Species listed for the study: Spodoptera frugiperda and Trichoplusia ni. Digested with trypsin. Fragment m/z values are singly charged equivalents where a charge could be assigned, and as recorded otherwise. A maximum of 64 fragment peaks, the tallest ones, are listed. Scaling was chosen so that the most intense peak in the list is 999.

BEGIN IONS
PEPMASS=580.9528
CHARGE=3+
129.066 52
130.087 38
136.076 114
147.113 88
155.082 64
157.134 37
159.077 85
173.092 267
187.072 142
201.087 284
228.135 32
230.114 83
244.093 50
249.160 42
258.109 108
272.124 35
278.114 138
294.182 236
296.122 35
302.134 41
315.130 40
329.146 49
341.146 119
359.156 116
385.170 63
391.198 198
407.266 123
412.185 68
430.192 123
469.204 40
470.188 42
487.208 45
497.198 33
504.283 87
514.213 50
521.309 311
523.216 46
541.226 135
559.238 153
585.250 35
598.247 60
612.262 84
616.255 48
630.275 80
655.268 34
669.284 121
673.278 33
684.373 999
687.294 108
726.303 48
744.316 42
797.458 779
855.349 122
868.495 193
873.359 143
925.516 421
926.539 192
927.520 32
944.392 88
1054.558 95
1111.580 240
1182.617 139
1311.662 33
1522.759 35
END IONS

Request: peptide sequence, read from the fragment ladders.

Precursor m/z = 580.9528, charge = 3+, neutral mass = 1739.837 Da.

y ladder, read from the C-terminal end, beginning with water plus a proton (19.018):
y1 147.113: +128.095 = K
y2 294.182: +147.069 = F
y3 407.266: +113.084 = L/I
y4 521.309: +114.043 = N
y5 684.373: +163.064 = Y
y6 797.458: +113.085 = L/I
y7 868.495: +71.037 = A
y8 925.516: +57.021 = G
y9 1054.558: +129.042 = E
y10 1111.580: +57.022 = G
y11 1182.617: +71.037 = A
y12 1311.662: +129.045 = E
Last y -> MH+ (whole peptide): 429.18 = a gap, not read here

From the N-terminus, the b series, with one proton (1.007) as its origin:
b2 201.087: +200.080 = a gap that could be A + E
b3 302.134: +101.047 = T
b4 359.156: +57.022 = G
b5 430.192: +71.036 = A
b6 559.238: +129.046 = E
b7 630.275: +71.037 = A
b8 687.294: +57.019 = G
b ion 873.359: +186.065 = a gap that could be W, or A + D, or E + G
b ion 944.392: +71.033 = A

The steps fix (200.080 Da)TGAEAGEGALYNLFK, where a mass stands for residues that they leave open. L = Leu or Ile.

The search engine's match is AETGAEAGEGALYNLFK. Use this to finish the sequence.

200.080 = AE (calculated 200.080)
Its calculated mass is 1739.837 Da, and the precursor gives 1739.837.

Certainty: 99%
Fragment matches: 684.373 y5 | 797.458 y6 | 925.516 y8 | 521.309 y4 | 201.087 b2 | 173.092 a2 | 1111.580 y10 | 294.182 y2 | 391.198 internal-LYN | 868.495 y7 | 559.238 b6 | 873.359 b10 | 187.072 internal-GE | 1182.617 y11 | 278.114 internal-YN | 541.226 b6-H2O | 430.192 b5 | 407.266 y3 | 855.349 b10-H2O | 669.284 b8-H2O | 341.146 b4-H2O | 359.156 b4 | 136.076 immonium Y | 687.294 b8 | 258.109 internal-GAE | 1054.558 y9 | 147.113 y1 | 944.392 b11 | 504.283 y4-NH3 | 159.077 internal-TG | 612.262 b7-H2O | 230.114 internal-TGA | 630.275 b7 | 412.185 b5-H2O | 129.066 internal-GA | 244.093 internal-GEG | 329.146 internal-GAEA | 302.134 b3 | 315.130 internal-AGEG | 130.087 y1-NH3 | 1522.759 y15-H2O | 272.124 internal-AEA | 1311.662 y12 | 228.135 internal-NL